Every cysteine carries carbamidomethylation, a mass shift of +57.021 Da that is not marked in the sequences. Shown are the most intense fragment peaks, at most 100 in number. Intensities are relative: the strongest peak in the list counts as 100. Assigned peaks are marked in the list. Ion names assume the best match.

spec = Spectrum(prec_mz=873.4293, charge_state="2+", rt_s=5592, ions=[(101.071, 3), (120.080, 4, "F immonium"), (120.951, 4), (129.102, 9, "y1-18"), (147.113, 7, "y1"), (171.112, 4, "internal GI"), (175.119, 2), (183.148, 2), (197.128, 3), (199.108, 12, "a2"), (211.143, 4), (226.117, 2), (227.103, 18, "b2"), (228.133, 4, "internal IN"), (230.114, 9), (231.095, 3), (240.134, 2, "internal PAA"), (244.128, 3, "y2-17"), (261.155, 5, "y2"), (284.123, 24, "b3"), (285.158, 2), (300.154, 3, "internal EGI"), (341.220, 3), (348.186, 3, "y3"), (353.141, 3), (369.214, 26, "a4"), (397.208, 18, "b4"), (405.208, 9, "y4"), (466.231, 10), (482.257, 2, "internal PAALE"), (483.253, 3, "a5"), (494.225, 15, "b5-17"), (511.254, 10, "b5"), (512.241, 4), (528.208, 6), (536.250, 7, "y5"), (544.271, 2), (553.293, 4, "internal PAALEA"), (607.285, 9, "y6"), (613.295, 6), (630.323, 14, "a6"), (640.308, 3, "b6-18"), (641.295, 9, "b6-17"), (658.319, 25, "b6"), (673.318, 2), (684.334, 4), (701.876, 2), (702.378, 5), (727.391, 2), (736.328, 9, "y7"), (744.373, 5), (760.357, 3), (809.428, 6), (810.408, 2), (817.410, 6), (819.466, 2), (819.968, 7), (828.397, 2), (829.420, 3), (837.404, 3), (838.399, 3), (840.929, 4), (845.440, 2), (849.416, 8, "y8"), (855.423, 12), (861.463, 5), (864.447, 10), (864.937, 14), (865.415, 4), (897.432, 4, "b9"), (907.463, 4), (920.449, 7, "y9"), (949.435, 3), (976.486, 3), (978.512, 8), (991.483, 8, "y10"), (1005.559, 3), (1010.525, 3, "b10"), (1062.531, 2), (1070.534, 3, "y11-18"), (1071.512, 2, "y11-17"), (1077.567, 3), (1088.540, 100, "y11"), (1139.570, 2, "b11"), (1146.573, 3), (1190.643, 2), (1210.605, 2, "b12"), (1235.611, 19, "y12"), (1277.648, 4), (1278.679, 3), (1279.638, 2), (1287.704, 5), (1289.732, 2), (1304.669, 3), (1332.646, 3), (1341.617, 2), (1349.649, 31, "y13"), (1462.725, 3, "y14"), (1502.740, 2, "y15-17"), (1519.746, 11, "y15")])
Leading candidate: PEGINFPAALEAMGSNK (0.99)
PTMs: none
Theoretical neutral mass: 1744.8454 Da
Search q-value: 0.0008
Order not shown by the fragments: P1-E2

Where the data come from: Protease for the digest: trypsin. The spectra come from Orbitrap Exploris 480, and fragmentation was by HCD.